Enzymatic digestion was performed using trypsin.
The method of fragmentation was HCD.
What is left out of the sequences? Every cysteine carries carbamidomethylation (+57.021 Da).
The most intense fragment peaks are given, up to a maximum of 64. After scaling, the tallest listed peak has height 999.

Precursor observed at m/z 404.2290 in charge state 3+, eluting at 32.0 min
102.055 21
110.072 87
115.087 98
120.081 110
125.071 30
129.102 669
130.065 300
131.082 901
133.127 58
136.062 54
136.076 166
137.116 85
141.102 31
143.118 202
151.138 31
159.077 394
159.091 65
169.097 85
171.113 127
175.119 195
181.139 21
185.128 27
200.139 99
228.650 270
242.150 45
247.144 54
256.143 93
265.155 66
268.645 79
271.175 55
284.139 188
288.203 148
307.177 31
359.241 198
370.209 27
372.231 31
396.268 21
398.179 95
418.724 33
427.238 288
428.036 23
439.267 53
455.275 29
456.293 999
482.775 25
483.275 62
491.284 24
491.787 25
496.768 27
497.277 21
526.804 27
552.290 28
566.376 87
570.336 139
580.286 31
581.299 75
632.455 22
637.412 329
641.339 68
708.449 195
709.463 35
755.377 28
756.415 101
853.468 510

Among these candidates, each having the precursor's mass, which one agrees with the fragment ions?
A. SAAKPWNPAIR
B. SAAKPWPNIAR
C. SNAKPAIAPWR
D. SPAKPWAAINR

Answer: A (SAAKPWNPAIR). How many b and y ions does each candidate match? 14 for A, 10 for B, 1 for C and 1 for D.

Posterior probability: 99%
Marked peaks: y4 456.29 | a2 131.08 | y7 853.47 | b2 159.08 | y7^2 427.24 | y4^2 228.65 | y3 359.24 | y1 175.12 | internal PW 284.14 | y2 288.20 | y5 570.34 | y6 756.42 | internal AK 200.14 | internal PWN 398.18 | internal PW-CO 256.14 | internal PA 169.10 | b6 641.34 | imm. W 159.09 | internal AKPW 483.28 | y2-NH3 271.18 | y4-NH3 439.27 | y7-NH3^2 418.72 | internal PA-CO 141.10 | b7 755.38 | internal AI 185.13 | y9^2 526.80 | y8-NH3^2 482.78 | y8^2+i 491.79 | y8^2 491.28